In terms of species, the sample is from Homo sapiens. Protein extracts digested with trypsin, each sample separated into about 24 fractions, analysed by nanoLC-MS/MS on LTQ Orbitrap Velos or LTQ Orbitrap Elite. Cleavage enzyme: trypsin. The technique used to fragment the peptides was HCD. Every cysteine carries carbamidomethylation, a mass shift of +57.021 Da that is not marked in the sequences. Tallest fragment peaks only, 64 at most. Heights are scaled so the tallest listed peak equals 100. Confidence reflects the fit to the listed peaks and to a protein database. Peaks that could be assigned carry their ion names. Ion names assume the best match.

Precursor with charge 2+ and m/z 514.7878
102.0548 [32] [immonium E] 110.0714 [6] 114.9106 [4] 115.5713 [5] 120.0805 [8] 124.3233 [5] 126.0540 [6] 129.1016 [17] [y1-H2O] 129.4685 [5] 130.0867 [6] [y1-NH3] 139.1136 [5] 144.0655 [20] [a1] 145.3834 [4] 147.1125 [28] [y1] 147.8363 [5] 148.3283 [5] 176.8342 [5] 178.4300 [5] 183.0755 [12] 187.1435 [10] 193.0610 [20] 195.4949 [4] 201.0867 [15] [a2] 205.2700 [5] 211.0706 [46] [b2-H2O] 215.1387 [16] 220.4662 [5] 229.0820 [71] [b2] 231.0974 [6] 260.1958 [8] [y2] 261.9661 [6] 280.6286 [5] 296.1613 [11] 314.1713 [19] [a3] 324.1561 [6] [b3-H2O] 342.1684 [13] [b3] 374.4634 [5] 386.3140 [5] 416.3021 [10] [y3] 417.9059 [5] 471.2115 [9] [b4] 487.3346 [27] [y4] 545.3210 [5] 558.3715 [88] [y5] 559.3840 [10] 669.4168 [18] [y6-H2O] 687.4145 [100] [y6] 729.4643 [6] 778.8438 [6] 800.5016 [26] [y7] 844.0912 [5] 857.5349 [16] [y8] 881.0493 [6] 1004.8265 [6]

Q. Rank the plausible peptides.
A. [Acetyl]-EGLEAARLK
Reliability: 99%
Lower-ranked matches: n/a

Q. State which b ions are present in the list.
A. b2, b3 and b4.

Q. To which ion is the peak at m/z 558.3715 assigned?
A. The signal at m/z 558.3715 is annotated y5: the last 5 residues (AARLK), charge 1+.